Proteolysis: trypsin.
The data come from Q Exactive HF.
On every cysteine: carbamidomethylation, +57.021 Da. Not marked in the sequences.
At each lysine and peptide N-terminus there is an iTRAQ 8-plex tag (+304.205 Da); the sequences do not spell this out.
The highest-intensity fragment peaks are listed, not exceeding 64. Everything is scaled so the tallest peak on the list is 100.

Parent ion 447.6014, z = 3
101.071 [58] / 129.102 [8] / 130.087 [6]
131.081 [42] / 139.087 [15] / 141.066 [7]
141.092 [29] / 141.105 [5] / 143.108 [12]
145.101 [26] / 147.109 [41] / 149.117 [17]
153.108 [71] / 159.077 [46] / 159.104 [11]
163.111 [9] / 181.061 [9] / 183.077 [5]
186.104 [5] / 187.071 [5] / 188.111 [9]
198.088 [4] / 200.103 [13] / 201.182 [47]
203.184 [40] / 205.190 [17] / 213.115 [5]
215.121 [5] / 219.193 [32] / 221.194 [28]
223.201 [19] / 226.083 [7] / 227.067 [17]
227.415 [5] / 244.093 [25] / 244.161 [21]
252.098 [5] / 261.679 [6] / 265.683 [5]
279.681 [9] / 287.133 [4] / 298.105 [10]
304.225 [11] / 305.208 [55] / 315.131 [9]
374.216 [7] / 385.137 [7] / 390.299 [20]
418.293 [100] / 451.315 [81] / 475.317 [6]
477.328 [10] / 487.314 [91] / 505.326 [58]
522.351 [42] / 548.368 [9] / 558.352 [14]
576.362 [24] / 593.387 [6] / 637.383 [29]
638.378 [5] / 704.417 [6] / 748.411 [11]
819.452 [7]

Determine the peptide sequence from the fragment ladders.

The uncharged mass of the precursor at m/z 447.6014 (3+) is 1339.782 Da.

The y ladder begins at 19.018 (water plus a proton) and is read from the C-terminus:
y1 451.315: +432.297 = K(+304.21)
y2 522.351: +71.036 = A
y3 637.383: +115.032 = D
Gap between the last y ion and the whole peptide (MH+): 703.41 = a gap, not read here

Series: b; read from: N-terminus; start: a proton (1.007):
b1 418.293: +417.286 = L/I with the terminal +304.21
b2 505.326: +87.033 = S
b3 576.362: +71.036 = A
b4 704.417: +128.055 = Q
b5 819.452: +115.035 = D
Interval from the last b ion to the full peptide (MH+ less H2O): 503.33 = a gap, perhaps A + K(+304.21)

ISAQDAK matches; calculated mass 1339.792 Da. Note that the steps do not separate L from I.

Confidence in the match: fairly confident
Fragment matches: immonium Q at 101.07 | y2^2 at 261.68 | internal-SAQ at 287.13 | cleaved tag at 305.21 | y4-H2O^2 at 374.22 | a1 at 390.30 | b1 at 418.29 | y1 at 451.32 | a2 at 477.33 | b2-H2O at 487.31 | b2 at 505.33 | y2 at 522.35 | a3 at 548.37 | b3-H2O at 558.35 | b3 at 576.36 | y3 at 637.38 | b4 at 704.42 | y4-NH3 at 748.41 | b5 at 819.45